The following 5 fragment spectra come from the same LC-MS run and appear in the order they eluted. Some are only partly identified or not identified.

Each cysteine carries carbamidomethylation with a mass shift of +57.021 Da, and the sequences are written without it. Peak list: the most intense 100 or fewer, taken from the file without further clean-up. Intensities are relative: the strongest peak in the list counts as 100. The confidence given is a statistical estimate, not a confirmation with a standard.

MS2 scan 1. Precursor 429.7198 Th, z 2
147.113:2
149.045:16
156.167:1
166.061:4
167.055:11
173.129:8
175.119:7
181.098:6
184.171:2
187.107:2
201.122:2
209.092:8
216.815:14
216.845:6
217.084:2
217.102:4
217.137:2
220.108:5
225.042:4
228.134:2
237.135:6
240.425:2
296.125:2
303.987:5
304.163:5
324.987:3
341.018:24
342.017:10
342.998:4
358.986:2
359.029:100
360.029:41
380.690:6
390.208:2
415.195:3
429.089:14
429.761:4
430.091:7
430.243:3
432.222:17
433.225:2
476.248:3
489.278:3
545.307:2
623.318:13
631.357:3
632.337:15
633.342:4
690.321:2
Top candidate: EPSLQER
Confidence: highly likely
Cleavages seen: 5 of 6
Species: Danio rerio
Fragment ions: 432.22: y(3), 632.34: y(5), 209.09: b(2)-H2O, 175.12: y(1), 304.16: y(2), 633.34: y(5) 13C, 415.20: y(3)-NH3, 296.13: b(3)-H2O, 545.31: y(4), 433.23: y(3) 13C

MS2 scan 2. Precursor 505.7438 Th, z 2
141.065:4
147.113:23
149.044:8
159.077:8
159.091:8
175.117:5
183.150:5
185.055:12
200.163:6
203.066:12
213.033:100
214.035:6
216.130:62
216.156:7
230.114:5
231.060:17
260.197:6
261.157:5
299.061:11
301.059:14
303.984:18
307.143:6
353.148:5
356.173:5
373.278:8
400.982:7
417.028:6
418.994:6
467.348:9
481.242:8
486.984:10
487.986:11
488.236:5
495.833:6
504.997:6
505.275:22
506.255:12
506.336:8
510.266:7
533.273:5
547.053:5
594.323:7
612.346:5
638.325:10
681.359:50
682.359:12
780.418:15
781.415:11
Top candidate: DDVSLNGYK
Confidence: highly likely
Cleavages seen: 5 of 8
Species: Danio rerio
Fragment ions: 681.36: y(6), 147.11: y(1), 231.06: b(2), 780.42: y(7), 203.07: a(2), 682.36: y(6) 13C, 781.42: y(7) 13C, 481.24: y(4), 594.32: y(5)

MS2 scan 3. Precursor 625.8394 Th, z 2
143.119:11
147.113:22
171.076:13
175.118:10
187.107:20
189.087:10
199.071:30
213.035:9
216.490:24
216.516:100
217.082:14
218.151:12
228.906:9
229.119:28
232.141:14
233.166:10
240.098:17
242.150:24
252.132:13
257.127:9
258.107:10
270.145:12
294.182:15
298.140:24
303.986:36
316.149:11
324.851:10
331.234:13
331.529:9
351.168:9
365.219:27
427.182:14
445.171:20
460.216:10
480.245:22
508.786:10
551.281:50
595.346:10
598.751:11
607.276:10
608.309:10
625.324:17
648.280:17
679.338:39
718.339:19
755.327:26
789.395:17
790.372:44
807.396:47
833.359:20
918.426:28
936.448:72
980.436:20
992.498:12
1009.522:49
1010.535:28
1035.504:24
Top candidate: LQSNNVYTIAK
Confidence: more likely than not
Fragment ions: 1009.52: y(9), 242.15: b(2), 147.11: y(1), 331.23: y(3), 992.50: y(9)-NH3, 218.15: y(2), 595.35: y(5)
Apparently also in the isolation window: ESVEQQADAFK (2+, m/z 626.30): 217.08: b(2), 294.18: y(2), 316.15: b(3), 365.22: y(3), 480.25: y(4), 551.28: y(5), 679.34: y(6), 807.40: y(7), 936.45: y(8), 1035.50: y(9)

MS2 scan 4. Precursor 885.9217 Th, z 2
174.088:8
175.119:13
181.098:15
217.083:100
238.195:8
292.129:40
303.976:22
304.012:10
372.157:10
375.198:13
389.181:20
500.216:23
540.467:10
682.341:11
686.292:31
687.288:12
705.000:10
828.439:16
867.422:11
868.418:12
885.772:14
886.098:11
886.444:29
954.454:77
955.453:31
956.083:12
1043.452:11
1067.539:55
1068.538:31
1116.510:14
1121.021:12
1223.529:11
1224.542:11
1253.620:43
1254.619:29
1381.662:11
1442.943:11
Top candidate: EPYQWISYTEVAER
Confidence: almost certain
Cleavages seen: 6 of 13
Species: Danio rerio
Fragment ions: 954.45: y(8), 1067.54: y(9), 1253.62: y(10), 292.13: int. YQ, 686.29: b(5)-H2O, 1068.54: y(9) 13C, 955.45: y(8) 13C, 1254.62: y(10) 13C, 500.22: b(4)-H2O, 389.18: int. PYQ, 175.12: y(1), 375.20: y(3), 867.42: y(7), 682.34: y(11)-H2O²⁺, 372.16: b(3)-H2O

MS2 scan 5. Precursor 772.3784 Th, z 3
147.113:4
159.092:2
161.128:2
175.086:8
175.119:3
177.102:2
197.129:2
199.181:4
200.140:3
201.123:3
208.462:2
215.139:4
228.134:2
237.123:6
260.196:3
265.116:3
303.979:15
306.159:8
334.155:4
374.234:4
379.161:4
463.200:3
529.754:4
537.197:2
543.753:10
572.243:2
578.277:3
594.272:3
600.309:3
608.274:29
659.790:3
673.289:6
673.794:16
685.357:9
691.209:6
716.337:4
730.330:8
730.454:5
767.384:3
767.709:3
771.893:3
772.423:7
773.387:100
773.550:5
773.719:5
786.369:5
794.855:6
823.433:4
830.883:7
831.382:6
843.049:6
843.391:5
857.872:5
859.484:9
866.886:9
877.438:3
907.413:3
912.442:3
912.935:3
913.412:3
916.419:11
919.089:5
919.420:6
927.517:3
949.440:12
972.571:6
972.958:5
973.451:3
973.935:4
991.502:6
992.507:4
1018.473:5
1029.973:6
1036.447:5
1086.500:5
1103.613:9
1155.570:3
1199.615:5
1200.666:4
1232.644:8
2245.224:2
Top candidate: unidentified

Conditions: organism=Danio rerio. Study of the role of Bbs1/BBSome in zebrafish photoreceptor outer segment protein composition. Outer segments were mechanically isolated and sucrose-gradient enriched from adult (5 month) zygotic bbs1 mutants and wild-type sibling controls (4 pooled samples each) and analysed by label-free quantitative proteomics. Sample details: material: photoreceptor outer segments (retina); genotype: bbs1 knockout; time: adult, 5 months; extract: sucrose gradient enriched outer segments. The digestion used trypsin. Mass spectrometer Q Exactive HF, fragmentation HCD.